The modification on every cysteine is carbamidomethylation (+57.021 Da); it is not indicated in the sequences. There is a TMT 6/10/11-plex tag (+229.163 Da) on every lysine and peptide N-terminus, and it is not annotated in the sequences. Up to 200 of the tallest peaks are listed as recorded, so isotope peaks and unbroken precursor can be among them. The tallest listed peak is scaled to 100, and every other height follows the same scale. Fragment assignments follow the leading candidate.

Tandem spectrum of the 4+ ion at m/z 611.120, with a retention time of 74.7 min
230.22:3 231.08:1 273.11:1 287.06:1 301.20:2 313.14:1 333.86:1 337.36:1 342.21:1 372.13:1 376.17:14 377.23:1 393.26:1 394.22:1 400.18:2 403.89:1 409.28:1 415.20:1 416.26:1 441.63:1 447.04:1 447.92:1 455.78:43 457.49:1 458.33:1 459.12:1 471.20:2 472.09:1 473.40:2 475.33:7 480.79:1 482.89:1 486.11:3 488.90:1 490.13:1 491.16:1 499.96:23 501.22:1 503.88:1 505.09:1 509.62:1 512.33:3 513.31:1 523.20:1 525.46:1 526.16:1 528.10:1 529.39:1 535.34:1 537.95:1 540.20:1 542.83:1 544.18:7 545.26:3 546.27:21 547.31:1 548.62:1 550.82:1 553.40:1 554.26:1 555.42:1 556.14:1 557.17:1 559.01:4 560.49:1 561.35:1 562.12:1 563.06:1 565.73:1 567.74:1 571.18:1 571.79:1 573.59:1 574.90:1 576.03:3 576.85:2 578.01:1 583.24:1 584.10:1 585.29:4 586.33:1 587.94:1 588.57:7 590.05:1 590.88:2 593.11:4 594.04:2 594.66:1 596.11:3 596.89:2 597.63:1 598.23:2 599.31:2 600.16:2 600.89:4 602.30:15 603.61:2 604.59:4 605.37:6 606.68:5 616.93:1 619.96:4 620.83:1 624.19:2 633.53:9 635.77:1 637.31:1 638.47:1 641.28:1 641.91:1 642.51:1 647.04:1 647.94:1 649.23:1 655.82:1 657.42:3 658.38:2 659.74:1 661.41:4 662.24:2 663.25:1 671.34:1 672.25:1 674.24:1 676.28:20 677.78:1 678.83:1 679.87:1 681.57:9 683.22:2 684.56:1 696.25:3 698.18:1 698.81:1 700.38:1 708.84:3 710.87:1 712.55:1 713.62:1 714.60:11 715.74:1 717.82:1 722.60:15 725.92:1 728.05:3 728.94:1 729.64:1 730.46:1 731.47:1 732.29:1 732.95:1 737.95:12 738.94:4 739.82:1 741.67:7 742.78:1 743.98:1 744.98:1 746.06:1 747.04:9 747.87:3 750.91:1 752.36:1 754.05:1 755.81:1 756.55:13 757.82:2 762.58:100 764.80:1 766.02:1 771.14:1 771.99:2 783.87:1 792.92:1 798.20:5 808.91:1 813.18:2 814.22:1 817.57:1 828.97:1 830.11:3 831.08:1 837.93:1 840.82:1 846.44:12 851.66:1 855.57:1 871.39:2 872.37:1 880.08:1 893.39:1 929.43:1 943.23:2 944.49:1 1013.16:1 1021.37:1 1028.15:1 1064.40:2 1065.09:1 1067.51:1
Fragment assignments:
| m/z | ion |
|---|---|
| 471.20 | b(3) |
| 472.09 | b(3) M+1 |
| 499.96 | b(6)(2+) |
| 544.18 | y(5) |
| 545.26 | y(5) M+1 |
| 633.53 | b(13)(3+) |
| 661.41 | b(9)(2+) |
| 681.57 | y(16)(3+) |
| 714.60 | y(17)(3+) |
| 722.60 | y(12)(2+) |
| 741.67 | b(10)(2+) |
| 756.55 | b(17)(3+) |
| 798.20 | b(11)(2+) |
Proposed sequence: AVALGKPILCLFRPQSGR (99%)
Modifications: only the fixed ones
Calculated monoisotopic mass: 2440.4506 Da
Explained intensity: 18%
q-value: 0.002
Protein: 5-hydroxymethyl-dUMP N-hydrolase (Dnph1, Q80VJ3)

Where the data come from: Taxon: Mus musculus. The protease here was trypsin. MS/MS fragmentation: CID. Fragment masses are of low resolution, good to about 0.5 m/z.